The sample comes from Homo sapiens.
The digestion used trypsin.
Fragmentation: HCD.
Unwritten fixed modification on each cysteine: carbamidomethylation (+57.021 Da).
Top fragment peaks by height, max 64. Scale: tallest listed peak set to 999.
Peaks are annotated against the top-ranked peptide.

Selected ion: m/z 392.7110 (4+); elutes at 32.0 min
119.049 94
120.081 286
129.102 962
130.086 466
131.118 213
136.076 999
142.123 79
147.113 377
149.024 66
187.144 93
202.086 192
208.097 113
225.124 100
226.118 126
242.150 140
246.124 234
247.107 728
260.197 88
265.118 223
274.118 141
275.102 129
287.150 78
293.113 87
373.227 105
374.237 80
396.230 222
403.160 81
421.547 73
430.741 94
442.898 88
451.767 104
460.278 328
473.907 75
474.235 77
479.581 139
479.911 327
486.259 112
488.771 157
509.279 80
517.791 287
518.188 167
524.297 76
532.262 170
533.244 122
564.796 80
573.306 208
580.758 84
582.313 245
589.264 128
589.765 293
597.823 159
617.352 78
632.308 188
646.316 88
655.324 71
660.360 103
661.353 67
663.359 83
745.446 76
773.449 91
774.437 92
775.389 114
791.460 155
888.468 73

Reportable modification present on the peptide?
Negative.

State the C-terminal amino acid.
It is lysine (K).

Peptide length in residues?
It has 12 residues.

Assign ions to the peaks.
147.113 = y1 +K | 260.197 = y2 +L | 374.237 = y3 +N | 791.460 = y6 +FRN | 396.230 = y6^2 | 460.278 = y7^2 +K | 517.791 = y8^2 +D | 582.313 = y9^2 +E | 442.898 = y10^3 +Y | 242.150 = b2 +LQ | 129.102 = y1-18 | 130.086 = y1-17 | 451.767 = y7-17^2 | 509.279 = y8-17^2 | 573.306 = y9-18^2 | 225.124 = b2-17 | 532.262 = b8-17^2 | 265.118 = internal YE-28 | 275.102 = internal YE-18 | 293.113 = internal YE | 120.081 = imm. F | 136.076 = imm. Y

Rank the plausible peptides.
LQYEDKFRNNLK, probability 99%

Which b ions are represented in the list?
b2.

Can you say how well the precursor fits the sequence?
The calculated m/z equals 392.7111; accordingly, the error equals -0.3 ppm.